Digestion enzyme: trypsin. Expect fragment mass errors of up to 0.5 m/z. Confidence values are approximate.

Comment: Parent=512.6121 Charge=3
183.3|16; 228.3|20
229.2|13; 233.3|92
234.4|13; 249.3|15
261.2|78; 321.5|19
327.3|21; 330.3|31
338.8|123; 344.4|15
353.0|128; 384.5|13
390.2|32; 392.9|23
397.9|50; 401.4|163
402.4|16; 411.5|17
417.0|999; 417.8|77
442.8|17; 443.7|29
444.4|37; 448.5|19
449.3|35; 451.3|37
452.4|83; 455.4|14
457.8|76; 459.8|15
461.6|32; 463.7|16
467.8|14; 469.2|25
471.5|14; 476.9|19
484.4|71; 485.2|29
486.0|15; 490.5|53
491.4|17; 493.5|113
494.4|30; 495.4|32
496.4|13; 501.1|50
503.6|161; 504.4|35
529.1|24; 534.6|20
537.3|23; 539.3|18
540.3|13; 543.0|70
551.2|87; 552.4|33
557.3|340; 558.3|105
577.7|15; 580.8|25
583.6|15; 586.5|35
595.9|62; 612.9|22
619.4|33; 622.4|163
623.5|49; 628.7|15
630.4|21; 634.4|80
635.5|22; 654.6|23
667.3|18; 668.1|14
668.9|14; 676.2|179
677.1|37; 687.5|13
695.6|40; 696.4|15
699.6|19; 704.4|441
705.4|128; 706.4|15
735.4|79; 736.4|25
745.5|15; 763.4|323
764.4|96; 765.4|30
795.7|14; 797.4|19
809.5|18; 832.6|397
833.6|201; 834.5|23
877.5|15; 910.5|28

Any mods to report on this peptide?
No, none.

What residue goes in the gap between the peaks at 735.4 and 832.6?
Difference 97.2, in line with proline (P) (residue mass 97.1).

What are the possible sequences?
KNENAFPIAVSAFK
ID confidence: very high
Also possible: n/a

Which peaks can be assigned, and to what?
b6^2 (353.0), b7^2 (401.4), y8^2 (417.0), y4 (452.4), b8^2 (457.8), b4-17 (469.2), y9^2 (490.5), b9^2 (493.5), b10^2 (543.0), y5 (551.2), y5+i (552.4), b5 (557.3), b5+i (558.3), b11^2 (586.5), y6 (622.4), y6+i (623.5), b6 or y13^2 (704.4), y7 (735.4), y7+i (736.4), y8 (832.6), y8+i (833.6)